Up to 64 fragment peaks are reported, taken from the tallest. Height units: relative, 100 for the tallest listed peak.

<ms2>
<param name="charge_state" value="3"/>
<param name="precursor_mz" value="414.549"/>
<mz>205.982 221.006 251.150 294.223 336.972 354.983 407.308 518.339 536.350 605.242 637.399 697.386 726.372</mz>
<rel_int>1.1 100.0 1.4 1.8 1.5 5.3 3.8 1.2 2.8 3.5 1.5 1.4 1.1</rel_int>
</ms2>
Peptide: THHNDTELIR(+6.02)
Est. probability: 90%
Alternative assignments: -
Molecular formula: C45[13C]6H82N18O18; Backbone bonds with an ion: 4 of 9; Protein match: GMP synthase [glutamine-hydrolyzing] (GMPS, P49915); Protein positions: 390-399; Residues whose order the peaks leave open: T1-D5, I9-R10
Ion assignments: {"y3": 407.308, "b5": 605.242, "y4": 536.350, "y2": 294.223, "y5": 637.399, "y4-H2O": 518.339}

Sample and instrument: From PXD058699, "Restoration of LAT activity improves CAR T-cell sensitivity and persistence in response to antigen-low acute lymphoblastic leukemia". Taxon: Homo sapiens. Digestion of the proteins employed trypsin. Instrument used: Q Exactive HF-X. Peaks come from MaxQuant's processed lists, in which most multiply charged fragments are given as 1+.